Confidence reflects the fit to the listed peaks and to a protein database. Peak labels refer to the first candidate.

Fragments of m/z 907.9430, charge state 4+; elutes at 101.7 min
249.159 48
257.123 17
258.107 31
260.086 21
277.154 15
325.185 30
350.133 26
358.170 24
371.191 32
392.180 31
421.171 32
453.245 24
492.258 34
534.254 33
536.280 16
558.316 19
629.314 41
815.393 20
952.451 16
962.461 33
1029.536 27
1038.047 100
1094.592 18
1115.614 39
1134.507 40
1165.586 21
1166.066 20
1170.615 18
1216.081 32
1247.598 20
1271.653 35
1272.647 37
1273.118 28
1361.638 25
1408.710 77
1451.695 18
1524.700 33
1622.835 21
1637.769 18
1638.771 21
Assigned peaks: 492.258 -> y4, 629.314 -> y5 +H, 815.393 -> y6 +W, 962.461 -> y7 +F, 1134.507 -> y9 +GD, 1247.598 -> y10 +L, 1361.638 -> y11 +N, 1524.700 -> y12 +Y, 1637.769 -> y13 +I, 1216.081 -> y20 2+, 1451.695 -> y25 2+, 358.170 -> b4, 257.123 -> GAQ internal, 260.086 -> SGD internal, 1638.771 -> y13 isotope
Proposed peptide: TGAQAGLQSGDVITALDQHQIYNLGDFWHSVMR (good)
PTMs: none
Molecular formula: C159H242N46O50S
Theoretical neutral mass: 3627.7529 Da
Error: -2.7 ppm
Intensity explained: 33%
Bond coverage: 12 of 32
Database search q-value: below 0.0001
Protein match: Trypsin-like serine peptidase, S1C (NITMOv2_0373, A0A0K2G7G1)
Neutral mass: 3627.743 Da

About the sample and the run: The material is from Nitrospira moscoviensis. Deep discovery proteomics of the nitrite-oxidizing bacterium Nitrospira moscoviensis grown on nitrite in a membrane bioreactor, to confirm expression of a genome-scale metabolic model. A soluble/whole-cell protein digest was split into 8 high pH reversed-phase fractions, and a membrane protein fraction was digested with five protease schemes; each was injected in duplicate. Experimental condition: run type: fraction series; strain: M-1; genome: NZ_CP011801.1; material: cells; medium: NOB mineral salts medium with nitrite; setting: membrane bioreactor, steady state; extract: soluble protein fraction, high pH reversed-phase fractionated; fraction: high pH fraction 8. Protein cleavage by trypsin. Instrument: Q Exactive.